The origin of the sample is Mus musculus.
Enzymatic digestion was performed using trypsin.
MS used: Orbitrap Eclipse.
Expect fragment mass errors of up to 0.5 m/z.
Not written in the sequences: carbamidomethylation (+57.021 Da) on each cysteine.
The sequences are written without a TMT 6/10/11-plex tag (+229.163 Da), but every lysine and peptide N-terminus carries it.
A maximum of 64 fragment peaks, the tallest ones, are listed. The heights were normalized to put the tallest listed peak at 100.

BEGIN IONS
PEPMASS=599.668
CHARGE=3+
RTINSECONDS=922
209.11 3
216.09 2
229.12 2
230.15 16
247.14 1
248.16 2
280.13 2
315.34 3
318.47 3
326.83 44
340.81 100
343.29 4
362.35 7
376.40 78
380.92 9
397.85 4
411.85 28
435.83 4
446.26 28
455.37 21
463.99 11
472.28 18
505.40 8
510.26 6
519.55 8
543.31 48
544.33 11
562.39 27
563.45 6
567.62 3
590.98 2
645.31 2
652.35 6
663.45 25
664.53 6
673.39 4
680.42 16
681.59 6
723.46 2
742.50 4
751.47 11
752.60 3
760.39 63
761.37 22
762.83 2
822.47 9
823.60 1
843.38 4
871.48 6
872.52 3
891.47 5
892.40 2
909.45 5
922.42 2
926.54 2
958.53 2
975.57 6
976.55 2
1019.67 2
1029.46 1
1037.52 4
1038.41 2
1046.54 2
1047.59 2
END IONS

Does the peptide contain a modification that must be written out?
No reportable modification.

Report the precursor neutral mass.
By the relation M = (m/z − 1.00728) × 3, M is 1795.982 Da.

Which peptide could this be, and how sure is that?
IEAHAASQPTGEK
Posterior probability: 99%

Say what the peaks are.
376.40: y1, 505.40: y2, 562.39: y3, 663.45: y4, 760.39: y5, 380.92: y5++, 975.57: y7, 343.29: b1, 472.28: b2, 543.31: b3, 680.42: b4, 340.81: b4++, 751.47: b5, 822.47: b6, 411.85: b6++, 909.45: b7, 455.37: b7++, 1037.52: b8, 519.55: b8++, 645.31: y4-H2O, 742.50: y5-H2O, 871.48: y6-NH3, 435.83: y6-H2O++, 891.47: b7-H2O, 446.26: b7-H2O++, 1019.67: b8-H2O, 510.26: b8-H2O++, 315.34: a1, 563.45: y3 iso1, 664.53: y4 iso1, 681.59: b4 iso1, 752.60: b5 iso1, 761.37: y5 iso1, 823.60: b6 iso1, 872.52: y6-NH3 iso1, 892.40: b7-H2O iso1, 976.55: y7 iso1, 1038.41: b8 iso1